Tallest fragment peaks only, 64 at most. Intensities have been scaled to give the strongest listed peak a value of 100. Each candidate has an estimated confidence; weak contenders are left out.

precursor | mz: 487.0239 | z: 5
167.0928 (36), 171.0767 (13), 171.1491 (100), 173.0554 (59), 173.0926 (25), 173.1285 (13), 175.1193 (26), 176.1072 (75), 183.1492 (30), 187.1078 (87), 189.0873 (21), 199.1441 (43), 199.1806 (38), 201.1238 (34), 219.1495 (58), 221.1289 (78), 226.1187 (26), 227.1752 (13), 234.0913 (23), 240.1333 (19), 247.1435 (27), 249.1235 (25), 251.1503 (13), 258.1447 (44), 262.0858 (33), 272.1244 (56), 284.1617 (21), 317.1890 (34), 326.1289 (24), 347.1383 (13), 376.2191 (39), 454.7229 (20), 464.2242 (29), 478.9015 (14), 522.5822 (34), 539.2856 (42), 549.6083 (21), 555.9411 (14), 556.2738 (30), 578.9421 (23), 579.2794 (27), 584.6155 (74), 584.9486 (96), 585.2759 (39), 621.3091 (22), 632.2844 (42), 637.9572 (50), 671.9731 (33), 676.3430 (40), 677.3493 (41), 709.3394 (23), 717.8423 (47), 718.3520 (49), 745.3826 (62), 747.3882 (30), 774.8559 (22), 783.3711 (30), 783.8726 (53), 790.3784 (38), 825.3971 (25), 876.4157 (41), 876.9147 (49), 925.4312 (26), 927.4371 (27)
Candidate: GDVFTC(cam)SVMH(cam)EALHNHYTQK
Posterior probability: 0.50
Competing matches: GDVFTC(cam)SVMHE(cam)ALHNHYTQK [0.15]; GDVFTC(cam)SVM(cam)HEALHNHYTQK [0.05]; something else [0.30]
The site of the modification is ambiguous.
Precursor neutral mass: 2430.083 Da
Fragment assignments under the best match:
mz,ion
173.0554,b2+
226.1187,y5+++
258.1447,y2-NH3+
272.1244,b3+
347.1383,internal-C(cam)SV
376.2191,y3+
464.2242,y7++
478.9015,y11+++
522.5822,y12+++
539.2856,y4+
584.6155,y14+++
584.9486,y14+++ isotope
637.9572,y15+++
676.3430,y5+
709.3394,y11-NH3++
717.8423,y11++
774.8559,y12-NH3++
783.3711,y12++
783.8726,y12++ isotope
790.3784,y6+
876.4157,y14++
876.9147,y14++ isotope
927.4371,y7+

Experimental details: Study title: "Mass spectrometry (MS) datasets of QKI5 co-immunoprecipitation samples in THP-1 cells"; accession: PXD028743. This sample is of Homo sapiens origin. Conditions of this sample: strain: THP-1; material: nuclear lysate; treatment: anti-QKI5 immunoprecipitation. Proteins were subjected to digestion with trypsin. Recorded with HCD fragmentation (instrument: Q Exactive).